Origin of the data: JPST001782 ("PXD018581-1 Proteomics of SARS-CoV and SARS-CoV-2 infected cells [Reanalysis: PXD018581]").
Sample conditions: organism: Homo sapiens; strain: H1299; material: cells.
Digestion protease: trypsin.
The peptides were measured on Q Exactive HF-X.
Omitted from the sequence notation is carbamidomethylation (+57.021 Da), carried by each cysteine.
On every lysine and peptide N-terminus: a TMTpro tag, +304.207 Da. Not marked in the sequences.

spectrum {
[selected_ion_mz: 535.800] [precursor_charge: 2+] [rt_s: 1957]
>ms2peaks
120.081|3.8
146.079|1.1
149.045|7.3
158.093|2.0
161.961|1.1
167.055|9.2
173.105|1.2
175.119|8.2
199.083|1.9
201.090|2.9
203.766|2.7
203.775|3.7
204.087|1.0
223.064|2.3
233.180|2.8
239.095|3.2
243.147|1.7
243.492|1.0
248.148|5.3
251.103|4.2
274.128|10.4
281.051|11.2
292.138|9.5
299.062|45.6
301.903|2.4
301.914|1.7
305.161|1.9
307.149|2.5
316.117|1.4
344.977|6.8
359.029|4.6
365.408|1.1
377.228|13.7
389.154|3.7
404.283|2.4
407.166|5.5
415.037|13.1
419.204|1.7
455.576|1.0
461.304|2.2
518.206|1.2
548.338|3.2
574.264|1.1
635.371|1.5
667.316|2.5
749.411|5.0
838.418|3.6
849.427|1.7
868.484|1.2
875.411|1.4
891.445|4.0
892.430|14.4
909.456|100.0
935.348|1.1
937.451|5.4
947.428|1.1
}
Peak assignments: y1 +R at 175.12 | y6 at 667.32 | b1 +V at 404.28 | b2 +G at 461.30 | b3 +S at 548.34 | b4 +S at 635.37 | b5 +N at 749.41 | y1-NH3 at 158.09 | y2-NH3 at 305.16 | y3-NH3 at 419.20 | imm(F) at 120.08
Best candidate: VGSSNFR (fairly high, 90%)
Modified residues: only the fixed ones; Theoretical neutral mass: 1069.5841 Da; Observed mass: 1069.585 Da; Residues whose order the peaks leave open: none